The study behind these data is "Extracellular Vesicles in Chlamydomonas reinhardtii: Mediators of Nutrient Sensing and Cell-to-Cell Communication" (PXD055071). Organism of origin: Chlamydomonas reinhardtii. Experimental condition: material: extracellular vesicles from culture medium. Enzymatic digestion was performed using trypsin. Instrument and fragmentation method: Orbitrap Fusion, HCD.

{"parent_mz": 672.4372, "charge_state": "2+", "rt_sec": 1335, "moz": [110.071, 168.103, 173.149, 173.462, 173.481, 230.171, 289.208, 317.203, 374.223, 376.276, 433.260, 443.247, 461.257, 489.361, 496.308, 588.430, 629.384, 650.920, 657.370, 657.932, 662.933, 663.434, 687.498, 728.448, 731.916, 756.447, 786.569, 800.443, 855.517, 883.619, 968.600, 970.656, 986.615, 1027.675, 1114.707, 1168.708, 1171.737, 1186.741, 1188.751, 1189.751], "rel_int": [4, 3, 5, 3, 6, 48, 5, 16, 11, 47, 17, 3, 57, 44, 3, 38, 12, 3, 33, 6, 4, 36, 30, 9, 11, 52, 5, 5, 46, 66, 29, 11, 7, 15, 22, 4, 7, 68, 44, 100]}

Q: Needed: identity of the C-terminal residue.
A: That is lysine (K).

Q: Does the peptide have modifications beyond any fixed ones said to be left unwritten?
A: Yes. Present: a TMT 6/10/11-plex tag on the N-terminus and a TMT 6/10/11-plex tag on K9.

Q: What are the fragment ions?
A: 376.28 = y1+ | 489.36 = y2+ | 588.43 = y3+ | 687.50 = y4+ | 786.57 = y5+ | 883.62 = y6+ | 970.66 = y7+ | 1027.68 = y8+ | 317.20 = b1+ | 374.22 = b2+ | 461.26 = b3+ | 756.45 = b6+ | 855.52 = b7+ | 968.60 = b8+ | 443.25 = b3-H2O+ | 289.21 = a1+ | 433.26 = a3+ | 728.45 = a6+ | 663.43 = precursor-H2O++ | 230.17 = cleaved tag

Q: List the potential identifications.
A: (tmt)-SGSPVVVLK(tmt)
Conf.: 0.99

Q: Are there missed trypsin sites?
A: Zero missed sites.

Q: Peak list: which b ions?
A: b1, b2, b3, b6, b7 and b8.

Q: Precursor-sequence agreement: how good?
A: We calculate m/z 672.4368, so the error is +0.6 ppm.